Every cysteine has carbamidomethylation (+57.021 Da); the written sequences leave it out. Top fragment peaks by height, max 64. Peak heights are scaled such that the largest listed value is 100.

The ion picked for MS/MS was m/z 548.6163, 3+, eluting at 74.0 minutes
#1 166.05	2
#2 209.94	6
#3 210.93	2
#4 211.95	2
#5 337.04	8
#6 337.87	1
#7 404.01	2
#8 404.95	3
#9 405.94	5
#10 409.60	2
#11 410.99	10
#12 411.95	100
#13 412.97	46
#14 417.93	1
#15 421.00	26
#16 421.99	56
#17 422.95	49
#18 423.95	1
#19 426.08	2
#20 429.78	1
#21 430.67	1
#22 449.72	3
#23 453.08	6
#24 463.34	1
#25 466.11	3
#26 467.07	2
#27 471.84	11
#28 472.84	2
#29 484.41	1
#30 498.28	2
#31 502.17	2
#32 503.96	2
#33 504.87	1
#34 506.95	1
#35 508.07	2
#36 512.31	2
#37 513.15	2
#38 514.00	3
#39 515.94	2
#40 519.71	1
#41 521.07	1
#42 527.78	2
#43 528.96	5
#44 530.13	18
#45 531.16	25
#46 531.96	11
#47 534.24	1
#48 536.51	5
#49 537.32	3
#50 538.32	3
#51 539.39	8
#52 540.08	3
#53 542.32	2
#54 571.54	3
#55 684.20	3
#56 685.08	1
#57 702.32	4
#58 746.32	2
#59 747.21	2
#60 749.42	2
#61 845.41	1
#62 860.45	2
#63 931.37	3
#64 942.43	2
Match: DGSLESLPVDELIEK - probable
PTMs: none
Molecular formula: C71H118N16O28
Precursor error: -1.9 ppm
Cleavages seen: 3 of 14
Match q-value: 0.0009
Order taken from the database: D1-L7, P8-V9, D10-E14
What each peak is: 471.84 (y8++); 702.32 (b7); 449.72 (b9++); 942.43 (y8); 498.28 (b10-H2O++); 749.42 (b14++)

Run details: Peptides were generated by digestion with trypsin. Fragmentation: CID. Fragments were measured at unit resolution, so match them within 0.5 m/z.